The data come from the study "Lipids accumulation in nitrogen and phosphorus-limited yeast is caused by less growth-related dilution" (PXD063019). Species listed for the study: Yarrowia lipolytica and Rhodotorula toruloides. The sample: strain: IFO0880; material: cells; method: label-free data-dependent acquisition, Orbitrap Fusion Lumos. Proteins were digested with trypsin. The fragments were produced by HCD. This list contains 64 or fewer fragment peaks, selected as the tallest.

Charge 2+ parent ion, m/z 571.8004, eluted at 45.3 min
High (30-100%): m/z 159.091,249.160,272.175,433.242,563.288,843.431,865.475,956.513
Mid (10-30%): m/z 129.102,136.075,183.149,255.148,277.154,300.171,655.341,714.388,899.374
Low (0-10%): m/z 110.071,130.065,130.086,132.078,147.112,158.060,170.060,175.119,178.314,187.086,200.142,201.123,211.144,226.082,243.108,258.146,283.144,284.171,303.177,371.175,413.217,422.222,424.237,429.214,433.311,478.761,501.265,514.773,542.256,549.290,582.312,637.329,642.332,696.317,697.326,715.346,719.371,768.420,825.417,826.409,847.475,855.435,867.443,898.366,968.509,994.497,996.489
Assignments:
- 147.112: y1
- 501.265: y4
- 714.388: y6
- 843.431: y7
- 422.222: y7²⁺
- 956.513: y8
- 478.761: y8²⁺
- 300.171: b2
- 429.214: b3
- 642.332: b5
- 867.443: b7
- 996.489: b8
- 129.102: y1-H2O
- 130.086: y1-NH3
- 258.146: y2-H2O
- 825.417: y7-H2O
- 826.409: y7-NH3
- 413.217: y7-H2O²⁺
- 272.175: a2
- 563.288: p-NH3²⁺
- 159.091: immonium W
Rank 1: WLEGRPQEK [99%]
Bonds covered: 6 of 8 | Measured neutral mass: 1141.586 Da | Specificity: one end was not made by the enzyme | Residues whose order the peaks leave open: G4-R5, P6-Q7